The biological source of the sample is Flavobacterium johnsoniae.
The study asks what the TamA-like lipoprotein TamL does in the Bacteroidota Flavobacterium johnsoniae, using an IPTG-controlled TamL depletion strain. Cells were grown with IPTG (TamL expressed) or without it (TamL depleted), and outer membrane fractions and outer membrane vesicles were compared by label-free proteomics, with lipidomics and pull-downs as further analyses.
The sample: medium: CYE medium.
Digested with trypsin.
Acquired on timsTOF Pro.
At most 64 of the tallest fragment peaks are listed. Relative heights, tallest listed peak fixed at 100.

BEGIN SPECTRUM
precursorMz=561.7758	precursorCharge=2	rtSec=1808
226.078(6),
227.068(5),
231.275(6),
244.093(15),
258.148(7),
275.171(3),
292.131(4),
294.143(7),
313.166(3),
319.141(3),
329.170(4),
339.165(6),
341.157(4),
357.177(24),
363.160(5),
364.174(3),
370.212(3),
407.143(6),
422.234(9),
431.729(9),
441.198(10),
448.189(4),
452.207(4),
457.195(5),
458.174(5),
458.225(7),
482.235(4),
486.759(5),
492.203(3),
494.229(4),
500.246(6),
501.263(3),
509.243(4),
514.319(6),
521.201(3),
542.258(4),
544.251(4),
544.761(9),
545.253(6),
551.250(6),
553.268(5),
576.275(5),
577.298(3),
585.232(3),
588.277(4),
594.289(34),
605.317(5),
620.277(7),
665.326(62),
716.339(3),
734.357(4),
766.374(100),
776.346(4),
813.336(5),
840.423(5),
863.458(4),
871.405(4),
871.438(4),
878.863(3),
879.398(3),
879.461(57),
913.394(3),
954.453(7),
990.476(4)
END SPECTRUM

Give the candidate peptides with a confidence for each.
#1 DQLTAGDFQK, almost certain

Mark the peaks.
227.07: b2-NH3
244.09: b2
258.15: y2-NH3
275.17: y2
339.17: b3-H2O
357.18: b3
441.20: b4-NH3
458.23: b4
576.28: y5-H2O
594.29: y5
665.33: y6
766.37: y7
879.46: y8